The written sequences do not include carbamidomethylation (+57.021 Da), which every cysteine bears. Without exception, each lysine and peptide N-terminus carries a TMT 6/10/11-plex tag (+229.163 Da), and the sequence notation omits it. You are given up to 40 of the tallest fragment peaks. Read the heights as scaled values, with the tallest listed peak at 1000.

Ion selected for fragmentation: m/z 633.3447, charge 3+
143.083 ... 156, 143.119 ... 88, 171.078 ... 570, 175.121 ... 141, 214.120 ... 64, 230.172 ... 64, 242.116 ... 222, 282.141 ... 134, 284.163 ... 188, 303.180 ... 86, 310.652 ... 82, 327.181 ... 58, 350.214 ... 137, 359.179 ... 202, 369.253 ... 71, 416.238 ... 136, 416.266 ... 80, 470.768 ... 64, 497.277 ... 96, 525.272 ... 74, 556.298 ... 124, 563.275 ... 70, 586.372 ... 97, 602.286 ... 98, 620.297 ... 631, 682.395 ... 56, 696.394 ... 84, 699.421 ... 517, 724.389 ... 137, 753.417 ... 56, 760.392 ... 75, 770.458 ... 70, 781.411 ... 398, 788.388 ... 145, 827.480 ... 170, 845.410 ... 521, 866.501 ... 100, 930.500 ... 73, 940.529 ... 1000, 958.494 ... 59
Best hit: GEM[Oxidation]GPAGIP[Oxidation]GAP[Oxidation]GLIGAR
Probability correct: 90%
Formula: C78[13C]4H137N22[15N]O26S
Monoisotopic mass: 1896.9930 Da
Error: +10.1 ppm
Matched intensity: 86%
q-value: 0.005
Stretches of unproven order: G1-E2, P5-A6, G13-L14, G16-A17
Peak labels: 143.083 (int P[Oxidation]G-CO) | 171.078 (int P[Oxidation]G) | 175.121 (y1) | 230.172 (tag ion) | 242.116 (int P[Oxidation]GA) | 284.163 (int GIP[Oxidation]) | 303.180 (y3) | 350.214 (y7^2+) | 416.238 (b2) | 416.266 (y4) | 470.768 (y10^2+) | 525.272 (int P[Oxidation]GAP[Oxidation]GL) | 556.298 (b4-CH4SO) | 563.275 (b3) | 586.372 (y6) | 602.286 (b4-H2O) | 620.297 (b4) | 682.395 (y7-NH3) | 699.421 (y7) | 724.389 (b6-CH4SO) | 760.392 (a6) | 770.458 (y8) | 781.411 (b7-CH4SO) | 788.388 (b6) | 827.480 (y9) | 845.410 (b7) | 930.500 (a8) | 940.529 (y10) | 958.494 (b8)

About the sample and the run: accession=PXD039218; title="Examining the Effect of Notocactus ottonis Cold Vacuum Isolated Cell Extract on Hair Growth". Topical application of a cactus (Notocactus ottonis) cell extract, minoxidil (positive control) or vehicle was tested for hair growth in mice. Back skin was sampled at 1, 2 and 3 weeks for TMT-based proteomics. Sample details: organism: Mus musculus; material: skin; treatment: vehicle (propylene glycol, ethanol, water); time: 1 week; fraction: 4. Cleavage enzyme: trypsin. These are HCD spectra acquired on Q Exactive.